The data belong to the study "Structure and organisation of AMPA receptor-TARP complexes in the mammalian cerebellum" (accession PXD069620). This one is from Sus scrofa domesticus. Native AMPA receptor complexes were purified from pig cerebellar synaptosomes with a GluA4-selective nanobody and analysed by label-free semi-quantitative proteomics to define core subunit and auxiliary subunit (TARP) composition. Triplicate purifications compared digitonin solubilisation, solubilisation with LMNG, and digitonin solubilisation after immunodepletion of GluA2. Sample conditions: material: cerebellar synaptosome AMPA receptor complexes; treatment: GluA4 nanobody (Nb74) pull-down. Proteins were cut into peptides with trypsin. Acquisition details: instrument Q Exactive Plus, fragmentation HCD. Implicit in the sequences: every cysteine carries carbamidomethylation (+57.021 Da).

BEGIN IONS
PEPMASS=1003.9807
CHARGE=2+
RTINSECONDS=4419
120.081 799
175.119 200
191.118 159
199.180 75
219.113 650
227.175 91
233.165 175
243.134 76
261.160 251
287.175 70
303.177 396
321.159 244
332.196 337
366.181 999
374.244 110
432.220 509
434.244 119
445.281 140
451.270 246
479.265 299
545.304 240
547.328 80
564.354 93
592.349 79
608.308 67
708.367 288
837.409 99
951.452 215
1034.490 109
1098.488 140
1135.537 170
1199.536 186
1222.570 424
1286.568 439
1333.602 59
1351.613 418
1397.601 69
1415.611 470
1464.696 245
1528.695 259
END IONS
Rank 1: FAFLLESTM(ox)NEYIEQR [very high, 99%]
Elemental formula: C90H135N21O29S; Mass error: +0.7 ppm; Intensity explained: 94%; Bonds covered: 14 of 15; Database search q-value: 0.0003; Observed mass: 2005.947 Da; Stretches of unproven order: F1-A2
Fragment matches: {"b3": 366.181, "imm(F)": 120.081, "b2": 219.113, "y3": 432.220, "y11": 1415.611, "y10": 1286.568, "y10-CH4SO": 1222.570, "y11-CH4SO": 1351.613, "y2": 303.177, "int(AFL)": 332.196, "b4": 479.265, "y5": 708.367, "y12": 1528.695, "int(FL)": 261.160, "a4": 451.270, "y12-CH4SO": 1464.696, "y4": 545.304, "y7": 951.452, "y1": 175.119, "y9": 1199.536, "int(FL-CO)": 233.165, "y9-CH4SO": 1135.537, "a2": 191.118, "y8": 1098.488, "int(AFLL)": 445.281, "int(FLL)": 374.244, "y8-CH4SO": 1034.490, "y6": 837.409, "a5": 564.354, "int(LL)": 227.175, "b5": 592.349, "int(LE)": 243.134, "int(LL-CO)": 199.180, "y11-H2O": 1397.601}